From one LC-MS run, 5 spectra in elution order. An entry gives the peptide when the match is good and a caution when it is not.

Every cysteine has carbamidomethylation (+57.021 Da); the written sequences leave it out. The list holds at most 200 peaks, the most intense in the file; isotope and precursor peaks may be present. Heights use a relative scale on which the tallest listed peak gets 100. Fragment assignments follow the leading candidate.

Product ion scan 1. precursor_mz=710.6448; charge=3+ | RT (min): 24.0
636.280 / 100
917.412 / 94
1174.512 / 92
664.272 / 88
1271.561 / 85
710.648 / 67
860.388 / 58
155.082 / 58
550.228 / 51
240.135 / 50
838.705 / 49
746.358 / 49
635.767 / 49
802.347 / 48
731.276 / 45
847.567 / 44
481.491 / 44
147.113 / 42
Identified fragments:
y1 +K 147.113
y4 +CNE 550.228
y5 +N 664.272
y7 +PV 860.388
y8 +G 917.412
y10 +PC 1174.512
y11 +P 1271.561
y11^2+ 636.280
b7 802.347
b12^2+ 635.767
precursor^3+ 710.648
internal GP 155.082
Peptide call: KGEDEDKGPPCGPVNCNEK 90%
Matched intensity: 75%
Protein: Proteasome activator complex subunit 1 (PSME1, Q06323)
Position in protein: 91-109
Stretches of unproven order: K1-K7, P10-C11, P13-V14, C16-E18

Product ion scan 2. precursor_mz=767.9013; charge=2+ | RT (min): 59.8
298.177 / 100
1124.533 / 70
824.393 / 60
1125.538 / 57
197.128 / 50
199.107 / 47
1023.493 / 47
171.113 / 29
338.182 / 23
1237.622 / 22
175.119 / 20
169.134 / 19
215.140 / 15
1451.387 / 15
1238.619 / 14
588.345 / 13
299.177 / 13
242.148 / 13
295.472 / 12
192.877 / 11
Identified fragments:
y1 +R 175.119
y9 1124.533
y10 +L 1237.622
b2 +TP 199.107
b3 +V 298.177
a2 171.113
internal PV-CO 169.134
internal PV 197.128
internal IHS 338.182
b3 isotope 299.177
y9 isotope 1125.538
y10 isotope 1238.619
Peptide call: TPVLIHSFPACHR 90%
Matched intensity: 71%
Protein: Telomerase protein component 1 (TEP1, Q99973)
Position in protein: 2095-2107
Stretches of unproven order: T1-P2, I5-H12

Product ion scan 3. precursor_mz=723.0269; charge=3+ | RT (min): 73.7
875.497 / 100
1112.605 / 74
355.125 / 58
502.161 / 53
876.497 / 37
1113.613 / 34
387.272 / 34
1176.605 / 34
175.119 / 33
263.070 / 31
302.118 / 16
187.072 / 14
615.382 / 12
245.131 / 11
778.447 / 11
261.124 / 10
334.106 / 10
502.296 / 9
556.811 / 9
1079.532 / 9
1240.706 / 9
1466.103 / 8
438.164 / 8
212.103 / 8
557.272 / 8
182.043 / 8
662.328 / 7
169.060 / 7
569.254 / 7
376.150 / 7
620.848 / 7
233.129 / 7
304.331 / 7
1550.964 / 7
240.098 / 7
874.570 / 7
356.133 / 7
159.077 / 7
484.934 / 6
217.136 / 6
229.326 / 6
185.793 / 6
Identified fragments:
y1 +R 175.119
y3 +IV 387.272
y4 +D 502.296
y5 +L 615.382
y6 +Y 778.447
y7 +P 875.497
y10 +PGM[+15.9949] 1176.605
b2 +EG 187.072
y10-CH4SO 1112.605
y11-CH4SO 1240.706
b2-H2O 169.060
b3-H2O 240.098
b4-H2O 355.125
b5-H2O 502.161
b6-CH4SO 569.254
a2 159.077
internal LM-CO 217.136
internal LM 245.131
internal M[+15.9949]L 261.124
internal DM[+15.9949] 263.070
internal PGM[+15.9949] 302.118
internal ADM[+15.9949] 334.106
y7 isotope 876.497
y10-CH4SO isotope 1113.613
Peptide call: EGADM[+15.9949]LMVKPGM[+15.9949]PYLDIVR 80% or EGADMLM[+15.9949]VKPGM[+15.9949]PYLDIVR 10%
Protein: Delta-aminolevulinic acid dehydratase (ALAD, P13716)
Position in protein: 244-262

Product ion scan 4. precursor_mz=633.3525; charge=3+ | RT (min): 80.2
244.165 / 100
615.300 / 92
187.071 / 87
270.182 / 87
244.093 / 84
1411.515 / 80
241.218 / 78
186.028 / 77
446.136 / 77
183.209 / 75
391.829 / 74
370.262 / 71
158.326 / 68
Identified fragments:
y2 +PK 244.165
y6 615.300
b2 +AD 187.071
b3 +G 244.093
internal VIG 270.182
Peptide call: ADGLAVIGVLM[+15.9949]KVGEANPK 60%

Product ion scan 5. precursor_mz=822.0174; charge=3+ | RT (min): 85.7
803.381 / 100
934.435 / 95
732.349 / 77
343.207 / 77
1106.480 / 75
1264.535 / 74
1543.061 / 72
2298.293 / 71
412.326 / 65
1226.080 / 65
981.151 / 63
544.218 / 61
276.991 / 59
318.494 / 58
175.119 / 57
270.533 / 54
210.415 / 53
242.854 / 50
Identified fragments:
y1 +R 175.119
y3 +PA 343.207
y6 +TCQ 732.349
y7 +A 803.381
y8 +M 934.435
y10 +GD 1106.480
y12 +SA 1264.535
Peptide call: ICDFCYDLLSAGDMATCQPAR 90%
Matched intensity: 45%
Protein: Pleckstrin homology domain-containing family F member 2 (PLEKHF2, Q9H8W4)
Position in protein: 203-223
Stretches of unproven order: I1-L9, S10-A11, G12-D13, T16-Q18, P19-A20

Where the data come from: The biological source of the sample is Homo sapiens. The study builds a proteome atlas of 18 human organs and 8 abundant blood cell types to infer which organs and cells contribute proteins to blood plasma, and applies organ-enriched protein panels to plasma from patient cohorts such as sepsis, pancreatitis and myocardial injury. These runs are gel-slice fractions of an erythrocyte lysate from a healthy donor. Protein digestion was performed with trypsin. The measurements used Q Exactive as the mass spectrometer and HCD for fragmentation.